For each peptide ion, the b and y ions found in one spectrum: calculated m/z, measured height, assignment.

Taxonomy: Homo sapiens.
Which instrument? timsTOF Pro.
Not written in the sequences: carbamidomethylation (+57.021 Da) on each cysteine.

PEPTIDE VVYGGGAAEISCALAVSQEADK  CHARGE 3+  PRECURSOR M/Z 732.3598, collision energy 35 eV
333.177:33 [y3]
462.219:26 [y4]
480.753:63 [y9 2+]
533.272:73 [b6]
590.278:99 [y5]
604.309:76 [b7]
675.346:53 [b8]
677.310:40 [y6]
776.378:74 [y7]
804.389:84 [b9]
847.416:68 [y8]
917.473:100 [b10]
960.500:60 [y9]
998.968:49 [y20 2+]
1031.537:20 [y10]
1164.535:24 [b12]
1191.567:37 [y11]
1235.573:34 [b13]
1278.599:66 [y12]

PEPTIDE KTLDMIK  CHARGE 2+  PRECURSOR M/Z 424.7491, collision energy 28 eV
230.150:7 [b2]
260.197:8 [y2]
343.234:6 [b3]
391.237:38 [y3]
458.261:35 [b4]
506.264:23 [y4]
589.301:52 [b5]
619.348:38 [y5]
702.385:23 [b6]
720.396:100 [y6]

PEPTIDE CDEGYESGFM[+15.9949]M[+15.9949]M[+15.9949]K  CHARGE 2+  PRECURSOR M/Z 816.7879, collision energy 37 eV
405.107:97 [b3]
441.184:56 [y3]
462.129:99 [b4]
625.192:77 [b5]
754.235:42 [b6]
792.309:77 [y6]
841.267:39 [b7]
879.341:100 [y7]
1008.383:65 [y8]